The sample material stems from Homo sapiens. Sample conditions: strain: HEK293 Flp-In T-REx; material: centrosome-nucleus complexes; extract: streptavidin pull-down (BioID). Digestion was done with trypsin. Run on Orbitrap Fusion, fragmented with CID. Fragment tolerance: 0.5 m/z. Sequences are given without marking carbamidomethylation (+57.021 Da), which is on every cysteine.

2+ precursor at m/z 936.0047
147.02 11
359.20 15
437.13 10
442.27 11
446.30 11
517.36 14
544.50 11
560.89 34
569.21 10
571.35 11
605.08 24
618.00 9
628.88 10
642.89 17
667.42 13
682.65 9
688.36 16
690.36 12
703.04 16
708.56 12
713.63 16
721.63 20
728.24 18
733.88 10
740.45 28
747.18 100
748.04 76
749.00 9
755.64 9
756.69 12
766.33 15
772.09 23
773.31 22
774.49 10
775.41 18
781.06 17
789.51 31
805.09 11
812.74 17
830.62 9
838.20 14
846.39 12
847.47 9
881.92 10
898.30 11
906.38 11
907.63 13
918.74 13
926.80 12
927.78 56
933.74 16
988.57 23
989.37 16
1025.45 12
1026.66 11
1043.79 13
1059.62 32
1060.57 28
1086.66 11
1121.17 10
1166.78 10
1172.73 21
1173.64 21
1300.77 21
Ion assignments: 147.02 y1 +K; 446.30 y3 +WI; 517.36 y4 +A; 988.57 y9; 1059.62 y10 +A; 1172.73 y11 +L; 1300.77 y12 +Q; 442.27 b4; 571.35 b5 +E
Top hit: VLTQEQLANTGAQAWIK (prob. 99%)
Elemental formula: C83H135N23O26 | Calculated mass: 1869.9949 Da | Error: -0.0 ppm | Share of listed intensity explained: 13% | Bond coverage: 8 of 16 | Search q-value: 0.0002 | Observed mass: 1869.995 Da | Specificity: one end was not made by the enzyme